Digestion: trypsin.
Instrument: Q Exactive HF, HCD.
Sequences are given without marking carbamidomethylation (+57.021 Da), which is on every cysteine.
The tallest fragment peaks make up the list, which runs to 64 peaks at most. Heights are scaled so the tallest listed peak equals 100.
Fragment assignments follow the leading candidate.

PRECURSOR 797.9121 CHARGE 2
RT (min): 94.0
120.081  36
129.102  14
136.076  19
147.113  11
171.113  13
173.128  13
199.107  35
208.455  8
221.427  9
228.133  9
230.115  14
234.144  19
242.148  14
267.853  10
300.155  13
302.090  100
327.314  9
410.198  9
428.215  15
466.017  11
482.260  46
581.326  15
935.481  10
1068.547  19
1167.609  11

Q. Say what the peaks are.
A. 120.081: immonium F | 129.102: y1-H2O | 147.113: y1 | 171.113: a2 | 199.107: b2 | 228.133: QV internal | 230.115: TQ internal | 234.144: y2 | 300.155: b3 | 410.198: b4-H2O | 428.215: b4 | 482.260: y4 | 581.326: y5 | 1068.547: y9 | 1167.609: y10

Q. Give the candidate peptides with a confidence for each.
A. TPTQVEQMVVTFSK
How sure: 99%

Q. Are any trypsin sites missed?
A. None present.

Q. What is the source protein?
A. SUF system NifU family Fe-S cluster assembly protein (BSQ49_06970, A0A3S6QPL2, Liquorilactobacillus hordei), residues 84 to 97.

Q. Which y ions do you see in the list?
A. y1, y2, y4, y5, y9 and y10.

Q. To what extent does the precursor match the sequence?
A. The error is +1.5 ppm relative to the theoretical m/z of 797.9109.